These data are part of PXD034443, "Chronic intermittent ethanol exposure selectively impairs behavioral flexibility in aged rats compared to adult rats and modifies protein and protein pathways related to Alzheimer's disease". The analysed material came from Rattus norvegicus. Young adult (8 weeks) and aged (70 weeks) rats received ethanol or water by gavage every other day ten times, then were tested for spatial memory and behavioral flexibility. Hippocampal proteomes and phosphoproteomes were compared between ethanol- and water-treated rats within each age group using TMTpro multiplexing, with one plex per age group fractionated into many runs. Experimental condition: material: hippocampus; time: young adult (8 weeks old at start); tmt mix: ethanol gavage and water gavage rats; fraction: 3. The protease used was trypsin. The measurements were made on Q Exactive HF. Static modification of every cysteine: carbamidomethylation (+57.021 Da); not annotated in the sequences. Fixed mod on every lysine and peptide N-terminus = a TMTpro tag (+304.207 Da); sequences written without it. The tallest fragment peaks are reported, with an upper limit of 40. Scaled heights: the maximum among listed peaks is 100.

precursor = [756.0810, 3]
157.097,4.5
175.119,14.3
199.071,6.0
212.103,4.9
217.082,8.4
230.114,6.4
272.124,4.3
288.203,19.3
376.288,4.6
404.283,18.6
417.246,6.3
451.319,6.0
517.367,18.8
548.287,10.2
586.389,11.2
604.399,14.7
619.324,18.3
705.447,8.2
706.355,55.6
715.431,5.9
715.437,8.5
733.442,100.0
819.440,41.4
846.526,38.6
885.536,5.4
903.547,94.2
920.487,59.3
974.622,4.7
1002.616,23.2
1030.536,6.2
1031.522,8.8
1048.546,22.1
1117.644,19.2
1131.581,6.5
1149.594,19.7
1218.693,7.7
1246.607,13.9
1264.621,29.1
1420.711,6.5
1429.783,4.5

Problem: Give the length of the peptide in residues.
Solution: Its length is 18 residues.

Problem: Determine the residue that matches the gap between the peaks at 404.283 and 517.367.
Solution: It works out to 113.084, which fits leucine or isoleucine (L/I) (residue mass 113.084).

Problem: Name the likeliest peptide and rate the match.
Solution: VLSELGVN[Deamidated]TQTLSAMEIR
Assignment confidence: very high, 99%

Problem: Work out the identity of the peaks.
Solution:
- 157.097: int. GV
- 175.119: y1
- 199.071: int. SE-H2O
- 212.103: int. TQ-H2O
- 217.082: int. SE
- 230.114: int. TQ
- 272.124: int. GVN[Deamidated]
- 288.203: y2
- 376.288: a1
- 404.283: b1
- 417.246: y3
- 517.367: b2
- 548.287: y4
- 586.389: b3-H2O
- 604.399: b3
- 619.324: y5
- 705.447: a4
- 706.355: y6
- 715.431: b4-H2O
- 733.442: b4
- 819.440: y7
- 846.526: b5
- 885.536: b6-H2O
- 903.547: b6
- 920.487: y8
- 974.622: a7
- 1002.616: b7
- 1030.536: y9-H2O
- 1031.522: y9-NH3
- 1048.546: y9
- 1117.644: b8
- 1131.581: y10-H2O
- 1149.594: y10
- 1218.693: b9
- 1246.607: y11-H2O
- 1264.621: y11
- 1420.711: y13
- 1429.783: b11-H2O

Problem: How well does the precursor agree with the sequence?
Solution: The calculated m/z equals 756.0810; accordingly, the error equals 0.0 ppm.

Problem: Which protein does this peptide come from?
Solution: Isoleucine--tRNA ligase, mitochondrial (Iars2, A0A0G2K261), residues 164 to 181; it is shared, with other genes numbering 1.

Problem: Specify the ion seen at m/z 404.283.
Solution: Ion b1 is the peak at m/z 404.283: the first residue (V), charge 1+.

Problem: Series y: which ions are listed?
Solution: y1, y2, y3, y4, y5, y6, y7, y8, y9, y10, y11 and y13.